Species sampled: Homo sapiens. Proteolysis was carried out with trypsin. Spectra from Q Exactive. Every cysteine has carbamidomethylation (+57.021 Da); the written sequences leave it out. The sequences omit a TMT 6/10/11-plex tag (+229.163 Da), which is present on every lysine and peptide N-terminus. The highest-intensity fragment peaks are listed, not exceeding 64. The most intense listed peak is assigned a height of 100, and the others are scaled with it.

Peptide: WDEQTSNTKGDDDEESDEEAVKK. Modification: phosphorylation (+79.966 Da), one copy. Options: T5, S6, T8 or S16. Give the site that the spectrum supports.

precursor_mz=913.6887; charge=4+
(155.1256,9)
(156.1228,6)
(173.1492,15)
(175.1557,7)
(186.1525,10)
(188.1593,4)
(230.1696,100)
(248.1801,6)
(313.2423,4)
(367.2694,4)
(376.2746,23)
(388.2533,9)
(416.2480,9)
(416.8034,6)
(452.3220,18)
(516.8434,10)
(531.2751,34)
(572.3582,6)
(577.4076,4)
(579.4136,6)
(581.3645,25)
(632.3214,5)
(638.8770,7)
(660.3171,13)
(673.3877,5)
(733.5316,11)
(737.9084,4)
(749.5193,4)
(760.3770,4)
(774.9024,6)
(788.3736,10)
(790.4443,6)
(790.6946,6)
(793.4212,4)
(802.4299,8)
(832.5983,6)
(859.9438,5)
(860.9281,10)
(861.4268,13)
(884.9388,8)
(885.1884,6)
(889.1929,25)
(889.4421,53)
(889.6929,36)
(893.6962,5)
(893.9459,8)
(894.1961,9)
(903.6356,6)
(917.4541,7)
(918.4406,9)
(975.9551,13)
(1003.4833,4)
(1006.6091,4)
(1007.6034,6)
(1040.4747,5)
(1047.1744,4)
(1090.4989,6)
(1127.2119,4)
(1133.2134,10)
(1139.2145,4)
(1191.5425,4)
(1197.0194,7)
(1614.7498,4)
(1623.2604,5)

Take b11^2 at 860.9281, b12^2 at 918.4406 and b13^2 at 975.9551: this evidence fits S16 and not T8. Supporting ion data: b11^2 at 860.9281, b12^2 at 918.4406 and b13^2 at 975.9551. Fit: S16, not S6. Evidence: b11^2 at 860.9281, b12^2 at 918.4406 and b13^2 at 975.9551. Fits S16. Does not fit T5. The peptide is WDEQTSNTKGDDDEES(ph)DEEAVKK, with the modification on S16.

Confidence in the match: 0.99
Peak annotations: y1 = 376.2746 | y2 = 733.5316 | y2^2 = 367.2694 | y3 = 832.5983 | y3^2 = 416.8034 | y4 = 903.6356 | y4^2 = 452.3220 | y5^2 = 516.8434 | y6^2 = 581.3645 | y7^2 = 638.8770 | b1 = 416.2480 | b2 = 531.2751 | b3 = 660.3171 | b4 = 788.3736 | b7 = 1090.4989 | b8 = 1191.5425 | b9^2 = 774.9024 | b11^2 = 860.9281 | b12^2 = 918.4406 | b13^2 = 975.9551 | b14^2 = 1040.4747 | y6-H2O^2 = 572.3582 | y8-H3PO4^2 = 673.3877 | y9-H3PO4^2 = 737.9084 | y10-H3PO4^2 = 802.4299 | y11-H3PO4^2 = 859.9438 | y12-H3PO4^2 = 917.4541 | y14-H3PO4^2 = 1003.4833 | b17-H3PO4^2 = 1197.0194 | a1 = 388.2533 | a3 = 632.3214 | a4 = 760.3770 | p-H3PO4^4 = 889.1929 | whole tag = 230.1696 | b11^2 13C = 861.4268 | p-H3PO4^4 13C = 889.4421 | p-H3PO4^4 13C2 = 889.6929